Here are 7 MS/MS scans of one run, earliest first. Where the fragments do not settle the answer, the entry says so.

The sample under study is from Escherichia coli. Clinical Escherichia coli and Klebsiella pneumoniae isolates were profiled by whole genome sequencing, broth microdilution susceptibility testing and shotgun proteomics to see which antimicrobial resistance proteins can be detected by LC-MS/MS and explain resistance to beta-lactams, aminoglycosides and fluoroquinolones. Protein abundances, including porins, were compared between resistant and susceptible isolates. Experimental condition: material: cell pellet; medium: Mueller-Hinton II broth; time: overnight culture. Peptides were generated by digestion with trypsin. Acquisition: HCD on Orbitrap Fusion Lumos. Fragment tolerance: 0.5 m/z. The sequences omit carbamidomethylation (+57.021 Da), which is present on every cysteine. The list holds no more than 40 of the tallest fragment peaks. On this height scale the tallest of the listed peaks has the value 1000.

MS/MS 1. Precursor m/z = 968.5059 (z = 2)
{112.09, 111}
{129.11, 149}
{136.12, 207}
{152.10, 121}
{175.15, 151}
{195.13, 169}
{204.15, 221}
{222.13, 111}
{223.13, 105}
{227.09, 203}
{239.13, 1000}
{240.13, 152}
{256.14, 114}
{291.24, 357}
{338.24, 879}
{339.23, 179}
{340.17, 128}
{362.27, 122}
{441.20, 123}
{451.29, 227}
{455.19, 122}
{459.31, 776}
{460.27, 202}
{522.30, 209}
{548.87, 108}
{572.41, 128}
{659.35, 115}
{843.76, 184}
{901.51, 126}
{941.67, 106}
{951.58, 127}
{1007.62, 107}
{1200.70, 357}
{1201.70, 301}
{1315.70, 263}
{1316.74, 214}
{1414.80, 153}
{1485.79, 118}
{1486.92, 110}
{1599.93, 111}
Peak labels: y1 +R = 175.15, y7 = 901.51, y9(2+) +EI = 572.41, y10 +G = 1200.70, y11 +N[+0.9840] = 1315.70, y12 +V = 1414.80, y13 +A = 1485.79, b2 +TH = 239.13, b3 +V = 338.24, b4 +L = 451.29, b5 +A = 522.30, b2-NH3 = 222.13, a10 = 1007.62, immonium Y = 136.12, y10 iso1 = 1201.70, y11 iso1 = 1316.74, y13 iso1 = 1486.92
Peptide call: THVLAVN[+0.9840]GEIYNHQALR
Estimated probability: 95%
Mass error: +0.5 ppm
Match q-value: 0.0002
Taxon: Escherichia coli

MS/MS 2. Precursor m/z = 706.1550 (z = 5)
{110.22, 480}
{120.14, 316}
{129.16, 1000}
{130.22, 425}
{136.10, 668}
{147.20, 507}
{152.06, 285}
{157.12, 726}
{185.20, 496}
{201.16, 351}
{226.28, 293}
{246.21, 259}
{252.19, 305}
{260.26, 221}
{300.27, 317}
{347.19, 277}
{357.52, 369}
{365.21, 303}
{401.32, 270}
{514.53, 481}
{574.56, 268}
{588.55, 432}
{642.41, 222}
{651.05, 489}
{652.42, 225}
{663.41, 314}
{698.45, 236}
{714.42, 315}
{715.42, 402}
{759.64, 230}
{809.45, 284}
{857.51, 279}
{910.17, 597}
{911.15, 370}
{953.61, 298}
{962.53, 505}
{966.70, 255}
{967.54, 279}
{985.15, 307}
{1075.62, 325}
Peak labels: y1 +K = 147.20, y2 +V = 246.21, y6 = 652.42, y9 +DSV = 953.61, y20(2+) = 985.15, b2 +HN = 252.19, b3 +L = 365.21, b5(2+) +PH = 300.27, b6 +N[+0.9840] = 714.42, b7(2+) +S = 401.32, b10(2+) +LNF = 588.55, y1-H2O = 129.16, b3-H2O = 347.19, immonium H = 110.22, immonium F = 120.14, immonium Y = 136.10
Peptide call: HNLPHN[+0.9840]SLNFVFHGGSGSTAQEIKDSVSYGVVK
Estimated probability: 80%

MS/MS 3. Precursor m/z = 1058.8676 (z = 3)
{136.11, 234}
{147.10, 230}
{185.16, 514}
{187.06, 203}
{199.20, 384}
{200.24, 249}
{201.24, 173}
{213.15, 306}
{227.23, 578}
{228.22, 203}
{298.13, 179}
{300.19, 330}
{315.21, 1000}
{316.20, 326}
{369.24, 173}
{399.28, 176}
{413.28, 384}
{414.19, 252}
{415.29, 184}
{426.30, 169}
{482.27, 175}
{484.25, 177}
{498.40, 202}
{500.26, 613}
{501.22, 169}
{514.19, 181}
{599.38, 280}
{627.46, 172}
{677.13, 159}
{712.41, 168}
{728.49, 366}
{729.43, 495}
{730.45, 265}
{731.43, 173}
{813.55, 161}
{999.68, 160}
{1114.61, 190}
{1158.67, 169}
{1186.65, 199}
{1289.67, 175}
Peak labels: y1 +K = 147.10, y3 +PA = 315.21, y5 +GQ = 500.26, y6 +V = 599.38, y6(2+) = 300.19, y7 +L = 712.41, y8 +T = 813.55, y10 +GE = 999.68, y11 +D = 1114.61, b2 +VL = 213.15, b11 = 1186.65, y3-NH3 = 298.13, y4-NH3 = 426.30, y5-H2O = 482.27, a2 = 185.16, a11 = 1158.67, immonium Y = 136.11, y5 iso1 = 501.22
Peptide call: VLENAEGDRTTPSIIAYTQDGETLVGQPAK via the M+1 peak
Estimated probability: 20%
Lower-ranked matches: VLENAEGDRTTPSIIAYTQ[+0.9840]DGETLVGQPAK (10%)

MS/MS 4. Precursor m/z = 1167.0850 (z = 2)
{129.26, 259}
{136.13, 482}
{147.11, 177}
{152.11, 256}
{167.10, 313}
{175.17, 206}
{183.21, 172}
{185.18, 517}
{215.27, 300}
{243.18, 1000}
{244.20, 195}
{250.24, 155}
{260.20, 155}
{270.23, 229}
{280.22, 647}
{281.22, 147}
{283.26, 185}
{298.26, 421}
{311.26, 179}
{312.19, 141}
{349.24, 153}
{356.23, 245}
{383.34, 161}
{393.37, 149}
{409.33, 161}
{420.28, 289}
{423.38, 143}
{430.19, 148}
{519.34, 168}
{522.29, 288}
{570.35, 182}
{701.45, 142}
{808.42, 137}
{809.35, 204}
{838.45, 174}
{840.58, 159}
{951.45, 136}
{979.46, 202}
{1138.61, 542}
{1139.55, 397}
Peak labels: y1 +K = 147.11, y2 +I = 260.20, y3 +Y = 423.38, y4 +F = 570.35, y5 +M = 701.45, y6 +H = 838.45, y14(2+) = 840.58, b2 +IE = 243.18, b3 +L = 356.23, b5-H2O = 522.29, a2 = 215.27, immonium Y = 136.13
Peptide call: IELPSIPDGCVQNAHMFYIK via the M+1 peak
Estimated probability: 90%
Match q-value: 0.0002
Taxon: Escherichia coli

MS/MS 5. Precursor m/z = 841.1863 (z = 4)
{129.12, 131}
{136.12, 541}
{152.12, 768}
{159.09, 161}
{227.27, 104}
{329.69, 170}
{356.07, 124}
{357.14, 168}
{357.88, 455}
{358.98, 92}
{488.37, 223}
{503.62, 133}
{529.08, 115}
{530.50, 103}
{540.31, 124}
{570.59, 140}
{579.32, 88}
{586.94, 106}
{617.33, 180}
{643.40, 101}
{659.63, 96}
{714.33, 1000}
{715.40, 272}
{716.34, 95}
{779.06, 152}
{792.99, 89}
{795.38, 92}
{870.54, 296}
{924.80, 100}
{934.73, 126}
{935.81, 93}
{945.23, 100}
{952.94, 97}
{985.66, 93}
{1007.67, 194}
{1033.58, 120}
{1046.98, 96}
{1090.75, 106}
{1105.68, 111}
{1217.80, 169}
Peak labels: y4 = 488.37, y5 +E = 617.33, y6 +P = 714.33, y6(2+) = 357.88, y8 +GV = 870.54, y9 +D = 985.66, b4 = 357.14, b9 = 1033.58, b11 +AL = 1217.80, b21(3+) = 792.99, immonium Y = 136.12, immonium W = 159.09, y6 iso1 = 715.40
Peptide call: GKGNVEYWVALIQPGKVLYEMDGVPEELAR via the M+1 peak
Estimated probability: 65%
Lower-ranked matches: GKGNVEYWVALIQ[+0.9840]PGKVLYEMDGVPEELAR (15%)

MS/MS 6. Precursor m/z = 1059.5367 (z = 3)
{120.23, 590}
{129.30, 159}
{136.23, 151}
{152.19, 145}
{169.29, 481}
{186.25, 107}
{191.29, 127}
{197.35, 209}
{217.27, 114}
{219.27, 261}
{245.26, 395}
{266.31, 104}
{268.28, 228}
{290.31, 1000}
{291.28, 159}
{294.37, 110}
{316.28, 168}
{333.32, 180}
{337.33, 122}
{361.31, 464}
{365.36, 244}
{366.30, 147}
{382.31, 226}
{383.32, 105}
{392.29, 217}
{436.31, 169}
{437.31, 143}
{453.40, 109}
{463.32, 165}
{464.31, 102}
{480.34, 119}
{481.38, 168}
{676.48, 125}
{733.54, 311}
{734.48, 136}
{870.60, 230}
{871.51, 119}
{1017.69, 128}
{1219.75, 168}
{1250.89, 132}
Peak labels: y2 +FK = 294.37, y3 +A = 365.36, y7 = 733.54, y8 +H = 870.60, y9 +F = 1017.69, b4 = 361.31, a4 = 333.32, a5 = 480.34, b3 or y5(2+) = 290.31, y6 or b7 = 676.48, y23(2+) or b24(2+) = 1250.89, immonium F = 120.23, y7 iso1 = 734.48, y8 iso1 = 871.51
Peptide call: AAFAFPAPVANVESDVGCLELFHGPTLAFK via the M+1 peak
Estimated probability: 85%
Taxon: Escherichia coli

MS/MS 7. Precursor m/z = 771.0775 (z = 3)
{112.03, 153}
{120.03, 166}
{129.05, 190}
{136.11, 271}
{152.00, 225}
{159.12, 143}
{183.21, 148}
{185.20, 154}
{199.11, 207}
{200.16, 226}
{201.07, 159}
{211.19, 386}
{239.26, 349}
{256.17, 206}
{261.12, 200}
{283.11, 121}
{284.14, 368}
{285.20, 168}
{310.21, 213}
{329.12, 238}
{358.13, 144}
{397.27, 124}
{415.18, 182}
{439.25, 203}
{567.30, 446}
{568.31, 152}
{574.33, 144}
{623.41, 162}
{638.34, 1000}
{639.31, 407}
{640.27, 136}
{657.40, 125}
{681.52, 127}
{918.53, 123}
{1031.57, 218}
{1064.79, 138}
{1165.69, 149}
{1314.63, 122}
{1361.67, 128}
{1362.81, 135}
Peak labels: y2 +NK = 261.12, y5 +TLV = 574.33, y12 = 1361.67, y12(2+) = 681.52, b2 +[+26.0157]-VL = 239.26, b3 +A = 310.21, b4 +E = 439.25, b5 +Q = 567.30, b5(2+) = 284.14, b6 +A = 638.34, y1-H2O = 129.05, a2 = 211.19, b5 iso1 = 568.31, b6 iso1 = 639.31, y12 iso1 = 1362.81
Peptide call: [+26.0157]-VLAEQALAQPTTDELMTLVNK
Estimated probability: 40%